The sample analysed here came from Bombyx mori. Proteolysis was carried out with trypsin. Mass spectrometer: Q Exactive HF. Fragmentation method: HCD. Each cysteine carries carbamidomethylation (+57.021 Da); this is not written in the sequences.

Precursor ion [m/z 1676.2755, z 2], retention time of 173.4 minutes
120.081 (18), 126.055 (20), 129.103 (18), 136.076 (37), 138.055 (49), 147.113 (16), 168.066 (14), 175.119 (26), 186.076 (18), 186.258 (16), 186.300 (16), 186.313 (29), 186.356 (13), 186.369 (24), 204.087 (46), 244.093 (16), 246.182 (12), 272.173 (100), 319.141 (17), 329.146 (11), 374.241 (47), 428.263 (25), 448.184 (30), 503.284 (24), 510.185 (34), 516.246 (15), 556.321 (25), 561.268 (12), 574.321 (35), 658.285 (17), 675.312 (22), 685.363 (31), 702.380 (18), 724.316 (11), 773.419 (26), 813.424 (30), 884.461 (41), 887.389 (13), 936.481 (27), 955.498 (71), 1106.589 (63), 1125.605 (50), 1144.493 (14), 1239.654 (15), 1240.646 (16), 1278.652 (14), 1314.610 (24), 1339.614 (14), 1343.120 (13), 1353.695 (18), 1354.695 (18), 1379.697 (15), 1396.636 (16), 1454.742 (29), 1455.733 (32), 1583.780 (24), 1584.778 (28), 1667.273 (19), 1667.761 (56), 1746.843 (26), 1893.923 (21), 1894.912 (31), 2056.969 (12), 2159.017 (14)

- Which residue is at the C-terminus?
  The residue is arginine (R).

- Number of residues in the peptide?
  A total of 30 residues.

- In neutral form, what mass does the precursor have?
  M = (m/z − 1.00728) × 2 = 3350.536 Da.

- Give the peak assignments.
  175.119: y1 +R, 272.173: y2 +P, 428.263: y4 +GV, 556.321: y5 +Q, 685.363: y6 +E, 813.424: y7 +Q, 884.461: y8 +A, 955.498: y9 +A, 1125.605: y11 +GI, 1239.654: y12 +N, 1353.695: y13 +N, 1454.742: y14 +T, 1583.780: y15 +E, 1746.843: y16 +Y, 1893.923: y17 +F, 2056.969: y18 +Y, 319.141: b3 +FGN, 448.184: b4 +E, 561.268: b5 +I, 675.312: b6 +N, 887.389: b8 +PD, 658.285: b6-NH3, 1667.273: prec-H2O++, 1667.761: prec-NH3++, 244.093: NE internal, 329.146: AQE internal, 120.081: F immonium, 136.076: Y immonium, 1354.695: y13 isotope, 1584.778: y15 isotope, 1894.912: y17 isotope

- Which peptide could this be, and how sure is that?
  FGNEINPDGSYTYFYETNNGIAAQEQGVPR, confident

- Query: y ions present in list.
  y1, y2, y4, y5, y6, y7, y8, y9, y11, y12, y13, y14, y15, y16, y17 and y18.

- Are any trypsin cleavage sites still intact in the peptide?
  Count: 0.